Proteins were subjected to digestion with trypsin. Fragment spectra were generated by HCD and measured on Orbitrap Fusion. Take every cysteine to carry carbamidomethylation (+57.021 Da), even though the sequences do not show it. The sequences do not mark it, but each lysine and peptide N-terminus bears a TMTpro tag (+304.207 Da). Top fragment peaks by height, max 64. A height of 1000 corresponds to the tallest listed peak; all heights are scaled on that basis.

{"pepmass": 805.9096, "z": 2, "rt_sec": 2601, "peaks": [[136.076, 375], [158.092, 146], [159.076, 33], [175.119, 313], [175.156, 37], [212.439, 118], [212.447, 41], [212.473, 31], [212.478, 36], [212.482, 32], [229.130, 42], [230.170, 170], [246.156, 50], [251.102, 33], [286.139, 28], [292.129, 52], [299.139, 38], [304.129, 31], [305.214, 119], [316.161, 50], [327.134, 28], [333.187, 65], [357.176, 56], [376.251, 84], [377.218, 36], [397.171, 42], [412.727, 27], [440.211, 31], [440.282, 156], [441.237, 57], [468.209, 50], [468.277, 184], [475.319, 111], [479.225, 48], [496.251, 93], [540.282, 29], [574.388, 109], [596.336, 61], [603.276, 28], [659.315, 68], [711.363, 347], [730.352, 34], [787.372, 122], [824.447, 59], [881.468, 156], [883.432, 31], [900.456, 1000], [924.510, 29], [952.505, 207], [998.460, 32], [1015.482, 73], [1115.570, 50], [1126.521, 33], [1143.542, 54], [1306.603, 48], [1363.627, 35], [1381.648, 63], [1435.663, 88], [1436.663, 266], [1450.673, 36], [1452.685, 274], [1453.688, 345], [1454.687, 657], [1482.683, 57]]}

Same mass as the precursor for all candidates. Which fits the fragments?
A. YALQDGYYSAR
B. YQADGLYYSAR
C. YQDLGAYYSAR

Final answer: C, YQDLGAYYSAR. How many b and y ions does each candidate match? 9 for A, 11 for B and 17 for C.

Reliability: confident
Ions assigned:
136.08 → imm Y
158.09 → y1-NH3
159.08 → internal SA
175.12 → y1
229.13 → y2-NH3
246.16 → y2
251.10 → internal YS
286.14 → internal DLG
292.13 → internal GAY
299.14 → internal YY-CO
305.21 → whole tag
316.16 → y3-NH3
327.13 → internal YY
333.19 → y3
357.18 → internal QDL
440.28 → a1
468.28 → b1
479.23 → y4-NH3
496.25 → y4
596.34 → b2
659.32 → y5
711.36 → b3
730.35 → y6
787.37 → y7
824.45 → b4
881.47 → b5
883.43 → y8-NH3
900.46 → y8
924.51 → a6
952.51 → b6
998.46 → y9-NH3
1015.48 → y9
1115.57 → b7
1126.52 → y10-NH3
1143.54 → y10